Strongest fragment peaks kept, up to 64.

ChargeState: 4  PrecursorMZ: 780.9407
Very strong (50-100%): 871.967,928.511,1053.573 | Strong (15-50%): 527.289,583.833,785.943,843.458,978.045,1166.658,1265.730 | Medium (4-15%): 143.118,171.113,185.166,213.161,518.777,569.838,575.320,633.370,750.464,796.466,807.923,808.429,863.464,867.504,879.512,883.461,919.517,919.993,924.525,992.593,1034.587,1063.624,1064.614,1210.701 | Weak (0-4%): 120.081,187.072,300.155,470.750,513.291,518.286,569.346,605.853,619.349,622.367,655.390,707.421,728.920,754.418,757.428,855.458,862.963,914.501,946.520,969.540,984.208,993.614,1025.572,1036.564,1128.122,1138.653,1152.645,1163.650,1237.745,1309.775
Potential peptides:
1. GILERLNAGEIVIGDGGFVFALEKRGYVK, 0.99
Monoisotopic mass: 3119.7132 Da; Precursor error: +6.6 ppm; Backbone bonds with an ion: 21 of 28; Protein's organism: Homo sapiens; Observed mass: 3119.734 Da; Residues whose order the peaks leave open: G1-I2, E4-R5, L6-N7, R25-K29
What each peak is:
- 871.967: y16(2+)
- 928.511: y17(2+)
- 1053.573: b10
- 1166.658: b11
- 978.045: y18(2+)
- 785.943: y14(2+)
- 527.289: b10(2+)
- 843.458: y15(2+)
- 1265.730: b12
- 583.833: b11(2+)
- 1210.701: y10
- 185.166: internal IV-CO
- 863.464: y16-NH3(2+)
- 1063.624: y9
- 518.777: b10-NH3(2+)
- 143.118: a2
- 750.464: y6
- 633.370: b12(2+)
- 924.525: b9
- 213.161: internal IV
- 879.512: y7
- 575.320: b11-NH3(2+)
- 1034.587: y19(2+)
- 796.466: b7
- 919.993: y17-NH3(2+)
- 992.593: y8
- 171.113: b2
- 867.504: b8
- 655.390: y11(2+)
- 1025.572: y19-H2O(2+)
- 1309.775: y11
- 862.963: y16-H2O(2+)
- 757.428: y13(2+)
- 569.346: b5
- 120.081: immonium F
- 728.920: y12(2+)
- 984.208: y27(3+)
- 969.540: y18-NH3(2+)
- 622.367: y5
- 619.349: y17(3+)
- 605.853: y10(2+)
- 300.155: internal GEI
- 946.520: y26(3+)
- 187.072: internal GE
- 518.286: b10-H2O(2+)

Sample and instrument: organism=Homo sapiens. Protein digestion was performed with trypsin. MS/MS fragmentation: HCD.